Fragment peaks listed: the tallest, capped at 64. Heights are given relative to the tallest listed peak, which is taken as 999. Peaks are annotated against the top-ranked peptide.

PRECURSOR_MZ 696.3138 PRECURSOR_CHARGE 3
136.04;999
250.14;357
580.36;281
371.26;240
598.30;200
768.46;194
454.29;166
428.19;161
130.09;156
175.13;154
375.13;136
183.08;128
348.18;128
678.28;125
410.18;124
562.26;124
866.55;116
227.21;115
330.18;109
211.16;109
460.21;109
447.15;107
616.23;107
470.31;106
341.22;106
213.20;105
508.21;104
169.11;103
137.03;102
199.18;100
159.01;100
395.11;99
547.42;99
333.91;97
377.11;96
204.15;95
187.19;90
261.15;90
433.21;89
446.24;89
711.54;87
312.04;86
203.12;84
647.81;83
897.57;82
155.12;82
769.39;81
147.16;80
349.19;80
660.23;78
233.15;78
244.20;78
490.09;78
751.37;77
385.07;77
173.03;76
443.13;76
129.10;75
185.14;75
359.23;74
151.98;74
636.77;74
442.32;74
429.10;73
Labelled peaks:
- y1, 175.13
- y3, 371.26
- y8, 866.55
- b3, 375.13
- y4-H2O, 454.29
- y7-H3PO4, 711.54
- y8-H3PO4, 768.46
- y8-H3PO4^2+, 385.07
- b2-NH3, 261.15
- b4-H2O, 470.31
- b9-H3PO4^2+, 447.15
- b11-H3PO4^2+, 562.26
- a2, 250.14
- Imm-Y, 136.04
- y8-H3PO4 isotope, 769.39
Leading candidate: NYPLPS(ph)PAATEGGS(ph)LTPVR
Certainty: 50%
Other possibilities: NYPLPSPAAT(ph)EGGS(ph)LTPVR, 15%; NYPLPS(ph)PAATEGGSLT(ph)PVR, 15%; NYPLPSPAAT(ph)EGGSLT(ph)PVR, 5%
Localization is not certain.
Taxon: Mus musculus
Precursor neutral mass: 2085.920 Da

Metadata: This sample is of Mus musculus origin. MS used: Orbitrap Fusion Lumos. Expect fragment mass errors of up to 0.5 m/z.